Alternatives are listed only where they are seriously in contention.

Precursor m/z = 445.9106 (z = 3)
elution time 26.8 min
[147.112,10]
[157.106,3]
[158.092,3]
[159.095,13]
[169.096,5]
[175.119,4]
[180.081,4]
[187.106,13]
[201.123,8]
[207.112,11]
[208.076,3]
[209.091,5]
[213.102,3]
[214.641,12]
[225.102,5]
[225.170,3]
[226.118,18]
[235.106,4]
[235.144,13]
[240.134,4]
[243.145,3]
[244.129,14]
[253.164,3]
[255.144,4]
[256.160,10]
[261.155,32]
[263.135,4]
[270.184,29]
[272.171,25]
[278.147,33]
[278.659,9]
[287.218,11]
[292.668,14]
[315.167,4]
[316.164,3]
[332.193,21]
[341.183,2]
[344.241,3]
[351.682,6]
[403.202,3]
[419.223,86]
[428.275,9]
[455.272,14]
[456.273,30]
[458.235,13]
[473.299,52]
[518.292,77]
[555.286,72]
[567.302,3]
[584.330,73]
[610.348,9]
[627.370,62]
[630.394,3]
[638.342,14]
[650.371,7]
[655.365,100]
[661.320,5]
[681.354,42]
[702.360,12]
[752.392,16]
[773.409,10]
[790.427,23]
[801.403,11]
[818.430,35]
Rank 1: RLWQAYVSANK [99%]
Modifications: none | Formula: C61H94N18O16 | Calculated mass: 1334.7095 Da | Intensity explained: 60% | Backbone bonds with an ion: 8 of 10 | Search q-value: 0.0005 | Precursor neutral mass: 1334.710 Da | Residues whose order the peaks leave open: R1-W3
Peak annotations:
  655.365 b5
  419.223 y4
  518.292 y5
  584.330 b4
  627.370 a5
  681.354 y6
  818.430 b6
  261.155 y2
  456.273 b3
  332.193 y3
  752.392 y7
  638.342 b5-NH3
  244.129 y2-NH3
  292.668 b4++
  187.106 VS internal
  801.403 b6-NH3
  207.112 AY-CO internal
  147.112 y1
  428.275 a3
  169.096 VS-H2O internal
  235.106 AY internal
  315.167 y3-NH3
  567.302 b4-NH3
  243.145 y2-H2O
  253.164 b2-NH3
  341.183 y6++

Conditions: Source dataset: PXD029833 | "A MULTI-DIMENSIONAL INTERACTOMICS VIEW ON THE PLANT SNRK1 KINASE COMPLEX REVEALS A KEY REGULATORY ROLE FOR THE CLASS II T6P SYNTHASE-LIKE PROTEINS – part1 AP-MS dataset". organism=Arabidopsis thaliana. Digestion enzyme: trypsin.